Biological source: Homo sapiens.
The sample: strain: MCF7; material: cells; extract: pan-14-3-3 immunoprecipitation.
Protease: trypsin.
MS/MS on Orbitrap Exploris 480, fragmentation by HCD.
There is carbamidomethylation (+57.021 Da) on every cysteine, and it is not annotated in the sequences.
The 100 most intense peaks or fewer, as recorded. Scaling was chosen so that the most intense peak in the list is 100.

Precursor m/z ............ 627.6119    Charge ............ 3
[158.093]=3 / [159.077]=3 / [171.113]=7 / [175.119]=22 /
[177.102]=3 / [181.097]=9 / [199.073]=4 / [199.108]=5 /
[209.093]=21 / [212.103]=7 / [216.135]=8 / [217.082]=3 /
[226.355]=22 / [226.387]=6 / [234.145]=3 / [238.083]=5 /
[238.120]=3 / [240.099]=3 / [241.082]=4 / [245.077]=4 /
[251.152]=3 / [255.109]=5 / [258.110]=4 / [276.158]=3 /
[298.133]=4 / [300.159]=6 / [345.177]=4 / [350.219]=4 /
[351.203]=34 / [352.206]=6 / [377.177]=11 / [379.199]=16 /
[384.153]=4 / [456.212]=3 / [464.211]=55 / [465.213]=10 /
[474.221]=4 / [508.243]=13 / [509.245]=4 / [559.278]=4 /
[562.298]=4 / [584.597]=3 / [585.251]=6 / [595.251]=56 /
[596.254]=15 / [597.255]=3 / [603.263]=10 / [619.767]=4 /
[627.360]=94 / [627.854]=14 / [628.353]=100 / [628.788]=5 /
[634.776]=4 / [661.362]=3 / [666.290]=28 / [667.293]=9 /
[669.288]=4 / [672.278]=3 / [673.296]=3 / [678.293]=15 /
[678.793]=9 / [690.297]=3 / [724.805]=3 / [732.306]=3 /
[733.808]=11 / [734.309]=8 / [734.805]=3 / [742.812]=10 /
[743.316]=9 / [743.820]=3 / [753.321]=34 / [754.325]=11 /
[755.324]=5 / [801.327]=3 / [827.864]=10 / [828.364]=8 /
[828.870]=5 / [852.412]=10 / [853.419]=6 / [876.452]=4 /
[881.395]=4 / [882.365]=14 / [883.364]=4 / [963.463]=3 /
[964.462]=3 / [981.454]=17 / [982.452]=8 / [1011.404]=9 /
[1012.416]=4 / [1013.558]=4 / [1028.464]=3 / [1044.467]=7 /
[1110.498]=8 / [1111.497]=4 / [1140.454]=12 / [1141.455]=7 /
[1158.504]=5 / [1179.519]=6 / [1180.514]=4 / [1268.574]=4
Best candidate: EPGLESKEEESAMSSDR (confident)
Modifications: none | Molecular formula: C74H121N21O34S | Monoisotopic mass: 1879.8106 Da | Mass error: +1.8 ppm | Share of listed intensity explained: 56% | Bonds covered: 14 of 16 | Source protein: Myosin phosphatase Rho-interacting protein (MPRIP, Q6WCQ1)
Marked peaks:
y1 175.12
y3 377.18
y4 464.21
y5 595.25
y5^2+ 298.13
y6 666.29
y7 753.32
y8 882.37
y9 1011.40
y10 1140.45
y11^2+ 634.78
y12^2+ 678.29
y13^2+ 742.81
y15^2+ 827.86
y16^3+ 584.60
y1-NH3 158.09
y12-H2O^2+ 669.29
y13-H2O^2+ 733.81
b2-H2O 209.09
b4-H2O 379.20
b5-H2O 508.24
b8-H2O 852.41
b9-H2O 981.45
b10-H2O 1110.50
b12-H2O 1268.57
a2 199.11
int. SA 159.08
int. GL 171.11
int. ES-H2O 199.07
int. SK 216.14
int. ES 217.08
int. GLE 300.16
int. ESK 345.18
int. ESKE 474.22
y4 iso1 465.21
b5-H2O iso1 509.25
y5 iso1 596.25
y5 iso2 597.26
y6 iso1 667.29
y12^2+ iso1 678.79
y13-H2O^2+ iso1 734.31
y13-H2O^2+ iso2 734.81
y13^2+ iso1 743.32
y13^2+ iso2 743.82
y7 iso1 754.33
y7 iso2 755.32
y15^2+ iso1 828.36
y15^2+ iso2 828.87
b8-H2O iso1 853.42
y8 iso1 883.36
b9-H2O iso1 982.45
y9 iso1 1012.42
b10-H2O iso1 1111.50
y10 iso1 1141.46